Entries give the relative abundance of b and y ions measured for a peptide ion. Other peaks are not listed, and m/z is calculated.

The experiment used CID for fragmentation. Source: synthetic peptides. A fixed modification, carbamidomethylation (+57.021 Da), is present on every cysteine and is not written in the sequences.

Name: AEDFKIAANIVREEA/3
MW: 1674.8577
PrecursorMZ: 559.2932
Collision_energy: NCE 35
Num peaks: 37
201.087 9 b(2)+
219.098 1 y(2)+
302.158 2 y(5)++
316.114 3 b(3)+
348.140 1 y(3)+
352.684 1 b(6)++
358.701 3 y(6)++
388.203 1 b(7)++
415.722 4 y(7)++
423.721 1 b(8)++
451.241 3 y(8)++
463.182 4 b(4)+
480.743 12 b(9)++
486.759 4 y(9)++
504.241 15 y(4)+
537.285 24 b(10)++
586.819 3 b(11)++
591.277 1 b(5)+
603.310 65 y(5)+
607.349 5 y(11)++
664.870 4 b(12)++
680.883 13 y(12)++
704.361 1 b(6)+
716.394 8 y(6)+
729.391 14 b(13)++
738.396 100 y(13)++
775.398 5 b(7)+
793.912 37 b(14)++
802.918 3 y(14)++
830.437 4 y(7)+
846.436 6 b(8)+
901.474 1 y(8)+
960.479 18 b(9)+
972.511 1 y(9)+
1073.563 2 b(10)+
1085.595 1 y(10)+
1213.690 1 y(11)+

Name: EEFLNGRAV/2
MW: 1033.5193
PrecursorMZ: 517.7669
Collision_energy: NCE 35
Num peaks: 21
189.123 5 y(2)+
201.627 1 y(4)++
258.648 1 y(5)++
259.092 10 b(2)+
315.190 2 y(6)++
345.224 6 y(3)+
388.724 51 y(7)++
402.246 100 y(4)+
406.161 11 b(3)+
423.709 1 b(7)++
453.246 2 y(8)++
459.227 10 b(8)++
516.289 1 y(5)+
519.245 1 b(4)+
629.373 29 y(6)+
633.288 5 b(5)+
690.309 1 b(6)+
776.441 26 y(7)+
846.410 4 b(7)+
905.484 1 y(8)+
917.448 2 b(8)+

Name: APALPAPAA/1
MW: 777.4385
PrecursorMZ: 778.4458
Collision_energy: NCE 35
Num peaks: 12
240.134 5 b(3)+
258.145 42 y(3)+
329.182 3 y(4)+
353.218 12 b(4)+
426.235 100 y(5)+
450.271 9 b(5)+
521.308 82 b(6)+
539.319 17 y(6)+
610.356 3 y(7)+
618.361 3 b(7)+
689.398 22 b(8)+
707.409 4 y(8)+

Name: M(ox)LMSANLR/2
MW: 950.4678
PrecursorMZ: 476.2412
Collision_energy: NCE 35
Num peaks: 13
175.119 3 y(1)+
261.127 43 b(2)+
288.203 4 y(2)+
346.181 1 y(6)++
392.167 46 b(3)+
402.246 9 y(3)+
473.283 2 y(4)+
550.236 2 b(5)+
560.315 80 y(5)+
664.279 2 b(6)+
691.356 100 y(6)+
777.363 2 b(7)+
804.440 6 y(7)+

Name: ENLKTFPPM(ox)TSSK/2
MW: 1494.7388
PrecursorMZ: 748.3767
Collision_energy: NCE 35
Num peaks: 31
234.145 3 y(2)+
244.093 7 b(2)+
321.177 2 y(3)+
357.177 11 b(3)+
367.198 2 b(6)++
382.186 3 y(7)++
422.225 6 y(4)+
455.721 2 y(8)++
464.250 2 b(8)++
485.272 9 b(4)+
506.244 1 y(9)++
569.260 10 y(5)+
570.292 14 y(10)++
586.320 19 b(5)+
588.292 5 b(10)++
626.834 15 y(11)++
666.313 25 y(6)+
675.324 16 b(12)++
683.855 18 y(12)++
733.388 41 b(6)+
763.365 100 y(7)+
830.441 2 b(7)+
910.434 38 y(8)+
1011.482 56 y(9)+
1074.529 3 b(9)+
1139.577 9 y(10)+
1175.577 2 b(10)+
1252.661 4 y(11)+
1262.609 1 b(11)+
1349.641 5 b(12)+
1366.703 1 y(12)+

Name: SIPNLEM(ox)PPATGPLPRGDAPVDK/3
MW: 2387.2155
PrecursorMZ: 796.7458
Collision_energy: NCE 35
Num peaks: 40
262.140 1 y(2)+
298.176 1 b(3)+
361.208 1 y(3)+
412.219 2 b(4)+
458.261 3 y(4)+
477.754 2 y(9)++
525.303 4 b(5)+
529.298 15 y(5)+
534.296 1 y(10)++
582.822 2 y(11)++
611.333 7 y(12)++
644.325 1 y(6)+
654.346 7 b(6)+
661.857 4 y(13)++
697.375 6 y(14)++
701.346 1 y(7)+
745.902 7 y(15)++
801.381 1 b(7)+
844.445 2 b(16)++
857.448 1 y(8)+
867.946 52 y(17)++
898.434 1 b(8)+
930.470 8 b(18)++
932.467 61 y(18)++
954.500 1 y(9)+
965.988 3 b(19)++
989.009 20 y(19)++
1014.515 1 b(20)++
1064.049 2 b(21)++
1066.524 1 b(10)+
1067.584 1 y(10)+
1094.557 100 y(21)++
1121.562 1 b(22)++
1164.637 2 y(11)+
1167.571 2 b(11)+
1221.659 2 y(12)+
1224.593 1 b(12)+
1322.706 1 y(13)+
1393.743 1 y(14)+
1434.730 1 b(14)+

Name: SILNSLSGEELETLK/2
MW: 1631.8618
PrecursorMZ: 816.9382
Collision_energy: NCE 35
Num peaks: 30
260.197 2 y(2)+
314.207 4 b(3)+
361.245 12 y(3)+
428.250 4 b(4)+
431.232 1 y(7)++
459.743 1 y(8)++
490.287 17 y(4)+
515.282 8 b(5)+
603.317 12 y(11)++
603.371 12 y(5)+
628.366 13 b(6)+
660.338 8 y(12)++
715.398 9 b(7)+
716.880 35 y(13)++
732.414 16 y(6)+
772.420 7 b(8)+
773.422 7 y(14)++
861.456 9 y(7)+
901.463 11 b(9)+
918.478 60 y(8)+
1005.510 100 y(9)+
1030.505 5 b(10)+
1118.594 25 y(10)+
1143.589 8 b(11)+
1205.626 24 y(11)+
1272.632 11 b(12)+
1319.669 17 y(12)+
1373.679 2 b(13)+
1432.753 5 y(13)+
1486.764 5 b(14)+

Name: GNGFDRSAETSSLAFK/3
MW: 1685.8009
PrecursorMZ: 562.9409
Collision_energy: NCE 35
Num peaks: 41
172.072 4 b(2)+
183.113 1 y(3)++
229.093 3 b(3)+
239.655 1 y(4)++
283.171 1 y(5)++
294.181 8 y(2)+
324.148 1 b(6)++
326.687 2 y(6)++
365.218 15 y(3)+
376.162 6 b(4)+
377.211 17 y(7)++
403.183 7 b(8)++
441.732 7 y(8)++
467.704 20 b(9)++
477.251 8 y(9)++
478.302 14 y(4)+
491.188 4 b(5)+
518.228 26 b(10)++
520.767 10 y(10)++
565.334 5 y(5)+
598.817 9 y(11)++
605.260 5 b(12)++
647.290 17 b(6)+
652.366 50 y(6)+
656.331 45 y(12)++
661.802 7 b(13)++
697.321 7 b(14)++
729.865 34 y(13)++
734.322 5 b(7)+
753.414 56 y(7)+
758.376 100 y(14)++
770.855 8 b(15)++
805.359 9 b(8)+
815.397 1 y(15)++
882.457 32 y(8)+
934.401 5 b(9)+
953.494 2 y(9)+
1035.449 1 b(10)+
1040.526 1 y(10)+
1209.513 1 b(12)+
1393.634 1 b(14)+